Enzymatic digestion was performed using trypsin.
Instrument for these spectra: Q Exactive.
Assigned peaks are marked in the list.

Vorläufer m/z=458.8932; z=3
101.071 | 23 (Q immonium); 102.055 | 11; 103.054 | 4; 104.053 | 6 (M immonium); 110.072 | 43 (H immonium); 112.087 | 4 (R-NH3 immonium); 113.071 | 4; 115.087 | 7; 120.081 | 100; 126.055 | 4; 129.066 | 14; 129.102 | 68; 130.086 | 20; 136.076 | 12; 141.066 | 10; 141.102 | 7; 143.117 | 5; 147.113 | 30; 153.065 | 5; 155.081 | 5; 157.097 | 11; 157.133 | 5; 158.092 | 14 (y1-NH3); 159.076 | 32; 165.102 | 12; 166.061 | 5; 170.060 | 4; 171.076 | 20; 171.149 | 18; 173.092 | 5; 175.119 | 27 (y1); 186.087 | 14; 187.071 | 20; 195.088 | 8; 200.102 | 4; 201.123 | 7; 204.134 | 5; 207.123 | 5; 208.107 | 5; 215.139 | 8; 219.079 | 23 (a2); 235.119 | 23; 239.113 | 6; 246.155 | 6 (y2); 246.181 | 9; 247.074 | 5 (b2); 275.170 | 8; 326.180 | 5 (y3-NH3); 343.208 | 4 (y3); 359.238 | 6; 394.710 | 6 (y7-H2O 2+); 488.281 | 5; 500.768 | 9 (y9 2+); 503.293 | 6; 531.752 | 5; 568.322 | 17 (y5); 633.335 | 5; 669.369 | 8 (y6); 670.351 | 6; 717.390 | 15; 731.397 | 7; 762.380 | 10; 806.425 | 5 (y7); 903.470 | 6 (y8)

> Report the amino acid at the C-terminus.
R (arginine).

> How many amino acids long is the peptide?
Peptide length = 12 residues.

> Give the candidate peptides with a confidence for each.
1. DMQPPHTPQPAR | 90%